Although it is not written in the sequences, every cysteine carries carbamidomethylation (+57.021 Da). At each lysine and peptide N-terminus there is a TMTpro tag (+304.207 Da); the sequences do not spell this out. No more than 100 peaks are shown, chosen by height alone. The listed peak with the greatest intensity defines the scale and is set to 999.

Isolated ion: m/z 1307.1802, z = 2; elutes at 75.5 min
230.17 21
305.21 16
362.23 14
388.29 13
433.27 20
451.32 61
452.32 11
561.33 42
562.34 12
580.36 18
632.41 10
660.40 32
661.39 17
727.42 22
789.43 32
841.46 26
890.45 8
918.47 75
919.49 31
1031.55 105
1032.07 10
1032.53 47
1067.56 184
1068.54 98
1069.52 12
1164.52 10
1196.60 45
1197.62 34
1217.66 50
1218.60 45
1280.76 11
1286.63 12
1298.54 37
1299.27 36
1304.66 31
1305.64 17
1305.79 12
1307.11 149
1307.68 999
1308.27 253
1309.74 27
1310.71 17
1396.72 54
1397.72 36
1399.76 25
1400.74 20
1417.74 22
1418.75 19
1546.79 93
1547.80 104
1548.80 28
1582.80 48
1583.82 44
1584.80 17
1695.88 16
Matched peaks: y1 at 451.32, y2 at 580.36, y3 at 727.42, y4 at 841.46, y6 at 1067.56, y7 at 1196.60, y9 at 1396.72, y10 at 1582.80, y11 at 1695.88, b1 at 362.23, b2 at 433.27, b3 at 561.33, b4 at 660.40, b5 at 789.43, b6 at 918.47, b7 at 1031.55, b8 at 1217.66, b9 at 1304.66, b10 at 1417.74, b11 at 1546.79, b10-H2O at 1399.76, b10-NH3 at 1400.74, y1 isotope at 452.32, b3 isotope at 562.34, y9 isotope at 1397.72, b10 isotope at 1418.75, b11 isotope at 1547.80, b11 2nd isotope at 1548.80
Proposed peptides:
1. GAQVEEIWSLEPENFEK (almost certain)
Mods: only the fixed ones | Mass error: -6.2 ppm | Share of listed intensity explained: 38% | Order not shown by the fragments: P12-E13

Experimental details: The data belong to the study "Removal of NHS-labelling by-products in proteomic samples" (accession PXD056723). Species in the dataset: Homo sapiens and Bos taurus. The study develops a post-labelling treatment to reverse over-labelling of serine, threonine and tyrosine residues by NHS-ester isobaric (TMT) reagents, aiming to improve identification and quantitation. A BSA/casein digest was treated with methanol, ammonium hydroxide, hydroxylamine or methylamine, and TMTpro-labelled Expi293 human cell peptides were quenched with Tris, hydroxylamine or methylamine, then pooled and phospho-enriched to test compatibility with phosphopeptides. Recorded for this sample: strain: Expi293; material: cell line tryptic peptides; treatment: Tris quench. For digestion, trypsin was used. Instrument: Orbitrap Ascend (fragmentation by HCD).